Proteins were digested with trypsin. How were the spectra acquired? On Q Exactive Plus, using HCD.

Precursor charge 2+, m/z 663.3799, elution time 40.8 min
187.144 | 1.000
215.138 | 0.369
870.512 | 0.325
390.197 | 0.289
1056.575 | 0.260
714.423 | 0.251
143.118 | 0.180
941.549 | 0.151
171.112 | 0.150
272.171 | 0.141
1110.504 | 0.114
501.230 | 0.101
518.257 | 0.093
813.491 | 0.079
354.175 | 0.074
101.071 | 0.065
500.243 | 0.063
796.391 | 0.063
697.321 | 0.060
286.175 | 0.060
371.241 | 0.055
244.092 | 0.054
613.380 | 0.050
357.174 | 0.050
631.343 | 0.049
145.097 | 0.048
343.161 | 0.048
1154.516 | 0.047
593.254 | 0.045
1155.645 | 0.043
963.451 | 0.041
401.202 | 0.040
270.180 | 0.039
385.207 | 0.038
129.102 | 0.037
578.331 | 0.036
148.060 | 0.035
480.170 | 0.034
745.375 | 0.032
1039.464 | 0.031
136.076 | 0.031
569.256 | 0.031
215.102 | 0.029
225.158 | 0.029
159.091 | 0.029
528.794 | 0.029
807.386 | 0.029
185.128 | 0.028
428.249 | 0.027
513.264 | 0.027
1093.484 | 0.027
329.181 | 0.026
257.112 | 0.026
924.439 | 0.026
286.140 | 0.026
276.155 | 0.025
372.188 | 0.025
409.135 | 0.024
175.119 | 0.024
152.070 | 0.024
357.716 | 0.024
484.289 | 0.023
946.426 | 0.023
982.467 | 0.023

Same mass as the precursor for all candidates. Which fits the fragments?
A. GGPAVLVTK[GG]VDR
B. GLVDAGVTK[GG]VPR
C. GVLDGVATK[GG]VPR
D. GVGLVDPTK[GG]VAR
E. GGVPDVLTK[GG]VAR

B: GLVDAGVTK[GG]VPR.

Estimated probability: 99%
Peak labels: a(2) at 143.12; b(2) at 171.11; y(1) at 175.12; int. DAG at 244.09; b(3) at 270.18; y(2) at 272.17; int. VDA at 286.14; int. AGVT at 329.18; int. VDAG at 343.16; y(3) at 371.24; b(4) at 385.21; b(6) at 513.26; y(9)++ at 528.79; y(10)++ at 578.33; y(4) at 613.38; y(5) at 714.42; y(6) at 813.49; y(7) at 870.51; y(8) at 941.55; y(9) at 1056.58; y(10) at 1155.65